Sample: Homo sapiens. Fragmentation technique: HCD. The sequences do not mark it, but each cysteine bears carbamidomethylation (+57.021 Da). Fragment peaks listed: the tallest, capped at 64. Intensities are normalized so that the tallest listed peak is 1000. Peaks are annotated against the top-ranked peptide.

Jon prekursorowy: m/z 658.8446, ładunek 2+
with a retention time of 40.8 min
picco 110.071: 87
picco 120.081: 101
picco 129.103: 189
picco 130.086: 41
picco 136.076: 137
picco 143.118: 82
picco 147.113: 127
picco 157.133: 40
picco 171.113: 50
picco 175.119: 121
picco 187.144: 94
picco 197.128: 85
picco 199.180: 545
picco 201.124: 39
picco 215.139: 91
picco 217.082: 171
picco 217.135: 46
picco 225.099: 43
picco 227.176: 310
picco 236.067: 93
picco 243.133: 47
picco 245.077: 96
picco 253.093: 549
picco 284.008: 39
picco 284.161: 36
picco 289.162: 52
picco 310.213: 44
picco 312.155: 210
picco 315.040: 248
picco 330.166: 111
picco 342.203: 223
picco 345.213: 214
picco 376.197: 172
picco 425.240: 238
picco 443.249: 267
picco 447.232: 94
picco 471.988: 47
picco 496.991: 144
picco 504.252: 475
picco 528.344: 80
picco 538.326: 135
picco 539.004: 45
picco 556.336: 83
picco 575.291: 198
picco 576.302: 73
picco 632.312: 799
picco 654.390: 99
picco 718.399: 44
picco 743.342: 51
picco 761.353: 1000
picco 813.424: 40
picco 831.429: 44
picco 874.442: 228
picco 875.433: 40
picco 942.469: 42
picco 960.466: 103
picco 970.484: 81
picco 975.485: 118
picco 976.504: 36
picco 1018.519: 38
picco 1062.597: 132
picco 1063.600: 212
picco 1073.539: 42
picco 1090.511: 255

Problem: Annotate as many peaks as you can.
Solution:
  175.119 y1
  289.162 y3
  376.197 y4
  447.232 y5
  504.252 y6
  575.291 y7
  632.312 y8
  761.353 y9
  874.442 y10
  975.485 y11
  1090.511 y12
  227.176 b2
  342.203 b3
  443.249 b4
  556.336 b5
  743.342 y9-H2O
  425.240 b4-H2O
  538.326 b5-H2O
  199.180 a2
  187.144 internal TI-CO
  197.128 internal TI-H2O
  215.139 internal TI
  217.082 internal DT
  243.133 internal IE
  312.155 internal LDT-H2O
  330.166 internal LDT

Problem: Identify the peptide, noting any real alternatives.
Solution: LLDTIEGAGASGGR
Reliability: very high
Other contenders: -

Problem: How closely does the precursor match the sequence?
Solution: The deviation from the calculated m/z of 658.8439 is +1.1 ppm.

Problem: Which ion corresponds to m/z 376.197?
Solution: The m/z 376.197 peak is y4, meaning the last 4 residues (SGGR), charge 1+.